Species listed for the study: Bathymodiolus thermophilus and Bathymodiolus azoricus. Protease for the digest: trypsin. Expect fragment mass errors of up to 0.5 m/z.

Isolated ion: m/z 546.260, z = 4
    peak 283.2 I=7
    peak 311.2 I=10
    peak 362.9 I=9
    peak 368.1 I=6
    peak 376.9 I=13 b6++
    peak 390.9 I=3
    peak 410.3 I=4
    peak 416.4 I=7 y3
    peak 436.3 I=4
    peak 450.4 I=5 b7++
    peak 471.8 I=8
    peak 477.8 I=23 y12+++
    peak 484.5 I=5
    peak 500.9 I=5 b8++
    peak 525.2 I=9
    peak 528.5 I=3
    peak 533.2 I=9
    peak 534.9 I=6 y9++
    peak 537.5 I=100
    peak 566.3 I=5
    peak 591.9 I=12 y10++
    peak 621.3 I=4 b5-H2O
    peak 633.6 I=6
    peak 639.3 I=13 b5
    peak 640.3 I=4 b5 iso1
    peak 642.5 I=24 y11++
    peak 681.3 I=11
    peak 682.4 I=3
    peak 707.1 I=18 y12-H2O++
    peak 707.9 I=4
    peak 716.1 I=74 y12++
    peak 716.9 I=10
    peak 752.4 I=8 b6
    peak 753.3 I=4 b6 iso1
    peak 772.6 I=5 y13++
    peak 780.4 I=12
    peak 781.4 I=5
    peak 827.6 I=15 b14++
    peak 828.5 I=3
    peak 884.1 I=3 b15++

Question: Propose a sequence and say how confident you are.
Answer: EHDQEIFTNTDHDAILQR [very high]

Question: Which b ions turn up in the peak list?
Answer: b5, b6, b7, b8, b14 and b15.

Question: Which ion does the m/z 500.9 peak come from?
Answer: m/z: 500.9 | Ion: b8++ | Description: the first 8 residues (EHDQEIFT), charge 2+